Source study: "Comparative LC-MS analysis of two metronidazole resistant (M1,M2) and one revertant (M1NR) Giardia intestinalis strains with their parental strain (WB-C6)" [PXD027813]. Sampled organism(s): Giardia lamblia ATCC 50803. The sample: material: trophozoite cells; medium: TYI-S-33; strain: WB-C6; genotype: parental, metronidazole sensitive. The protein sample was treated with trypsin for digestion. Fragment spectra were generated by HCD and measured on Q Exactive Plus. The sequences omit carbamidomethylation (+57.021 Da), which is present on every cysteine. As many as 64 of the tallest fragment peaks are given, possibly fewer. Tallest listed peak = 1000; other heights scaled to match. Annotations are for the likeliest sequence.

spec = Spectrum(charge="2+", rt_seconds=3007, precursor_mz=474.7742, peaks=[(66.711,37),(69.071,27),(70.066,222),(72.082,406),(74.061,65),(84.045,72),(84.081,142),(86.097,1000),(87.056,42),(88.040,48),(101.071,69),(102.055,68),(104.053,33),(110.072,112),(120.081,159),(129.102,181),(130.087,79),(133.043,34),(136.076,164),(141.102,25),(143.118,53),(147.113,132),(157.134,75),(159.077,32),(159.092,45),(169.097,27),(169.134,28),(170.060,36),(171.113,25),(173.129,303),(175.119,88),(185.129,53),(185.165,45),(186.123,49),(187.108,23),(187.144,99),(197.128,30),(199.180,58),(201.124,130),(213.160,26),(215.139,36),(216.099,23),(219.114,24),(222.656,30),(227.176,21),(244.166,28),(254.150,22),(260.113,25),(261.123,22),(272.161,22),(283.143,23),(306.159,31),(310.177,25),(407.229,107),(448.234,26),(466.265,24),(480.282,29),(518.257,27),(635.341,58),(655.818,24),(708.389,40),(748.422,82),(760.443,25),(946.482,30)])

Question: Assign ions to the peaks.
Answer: 70.066 Imm-P, 72.082 Imm-V, 84.045 Imm-E-H2O, 84.081 Imm-K-NH3, 86.097 Imm-L/I, 102.055 Imm-E, 129.102 y1-H2O, 130.087 y1-NH3, 136.076 Imm-Y, 147.113 y1, 173.129 a2, 185.165 int IV-CO, 199.180 int LI-CO, 201.124 b2, 213.160 int IV, 227.176 int LI, 261.123 int PY, 310.177 y2, 407.229 y3, 466.265 precursor-NH3++, 518.257 y4-H2O, 635.341 y5, 748.422 y6

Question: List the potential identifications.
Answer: {"SLIVEPYK": "99%"}

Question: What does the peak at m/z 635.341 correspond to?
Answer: The ion at m/z 635.341 is y5, corresponding to the last 5 residues (VEPYK), charge 1+.

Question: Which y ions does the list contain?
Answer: y1, y2, y3, y5 and y6.

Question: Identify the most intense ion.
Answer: Assignment for m/z 86.097: Imm-L/I, i.e. the immonium ion of leucine or isoleucine.

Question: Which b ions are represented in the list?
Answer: b2.